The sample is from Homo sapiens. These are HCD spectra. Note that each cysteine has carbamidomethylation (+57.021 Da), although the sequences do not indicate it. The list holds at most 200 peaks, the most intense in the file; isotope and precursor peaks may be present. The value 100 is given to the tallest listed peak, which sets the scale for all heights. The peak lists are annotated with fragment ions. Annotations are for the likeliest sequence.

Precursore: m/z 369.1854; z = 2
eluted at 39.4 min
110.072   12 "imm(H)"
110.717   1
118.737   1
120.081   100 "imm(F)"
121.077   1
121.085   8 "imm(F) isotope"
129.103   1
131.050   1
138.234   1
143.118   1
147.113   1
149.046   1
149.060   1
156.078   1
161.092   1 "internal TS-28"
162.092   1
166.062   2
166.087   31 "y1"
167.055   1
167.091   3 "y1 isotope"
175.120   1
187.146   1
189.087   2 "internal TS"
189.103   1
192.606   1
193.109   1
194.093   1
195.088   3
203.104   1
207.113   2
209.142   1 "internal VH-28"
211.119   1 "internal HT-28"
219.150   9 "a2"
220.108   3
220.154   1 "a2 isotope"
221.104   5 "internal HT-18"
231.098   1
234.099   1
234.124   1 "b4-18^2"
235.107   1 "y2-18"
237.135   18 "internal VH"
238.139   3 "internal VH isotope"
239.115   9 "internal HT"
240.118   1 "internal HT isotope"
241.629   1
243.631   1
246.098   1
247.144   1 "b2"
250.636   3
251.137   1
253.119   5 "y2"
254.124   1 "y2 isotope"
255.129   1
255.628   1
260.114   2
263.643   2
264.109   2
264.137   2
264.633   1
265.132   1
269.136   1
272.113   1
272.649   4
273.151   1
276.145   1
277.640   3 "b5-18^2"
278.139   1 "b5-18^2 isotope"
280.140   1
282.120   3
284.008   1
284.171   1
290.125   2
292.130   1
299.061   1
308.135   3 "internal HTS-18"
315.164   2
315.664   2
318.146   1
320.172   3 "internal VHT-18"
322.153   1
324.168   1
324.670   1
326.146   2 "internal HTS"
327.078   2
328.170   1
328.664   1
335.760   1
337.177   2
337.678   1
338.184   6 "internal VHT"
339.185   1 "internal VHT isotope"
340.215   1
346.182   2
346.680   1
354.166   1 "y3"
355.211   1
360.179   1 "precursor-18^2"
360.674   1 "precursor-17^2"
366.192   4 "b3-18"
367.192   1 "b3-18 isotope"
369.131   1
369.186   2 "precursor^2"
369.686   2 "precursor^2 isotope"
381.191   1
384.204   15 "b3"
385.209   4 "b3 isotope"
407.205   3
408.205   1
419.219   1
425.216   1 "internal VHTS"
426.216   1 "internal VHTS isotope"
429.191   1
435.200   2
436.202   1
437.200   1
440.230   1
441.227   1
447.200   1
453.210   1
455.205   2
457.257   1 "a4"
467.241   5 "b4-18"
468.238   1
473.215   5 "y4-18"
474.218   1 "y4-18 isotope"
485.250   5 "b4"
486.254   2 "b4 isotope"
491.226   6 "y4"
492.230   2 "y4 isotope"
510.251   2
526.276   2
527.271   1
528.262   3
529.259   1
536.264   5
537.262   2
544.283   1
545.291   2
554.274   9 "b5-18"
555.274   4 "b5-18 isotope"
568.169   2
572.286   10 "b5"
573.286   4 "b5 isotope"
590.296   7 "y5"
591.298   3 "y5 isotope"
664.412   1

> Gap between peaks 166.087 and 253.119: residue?
The spacing comes out at 87.032. That corresponds to serine (S), residue mass 87.032.

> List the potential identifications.
FVHTSF
Reliability: 95%

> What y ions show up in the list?
y1, y2, y3, y4 and y5.

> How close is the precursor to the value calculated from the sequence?
Calculated m/z 369.1845 implies an error of +2.5 ppm.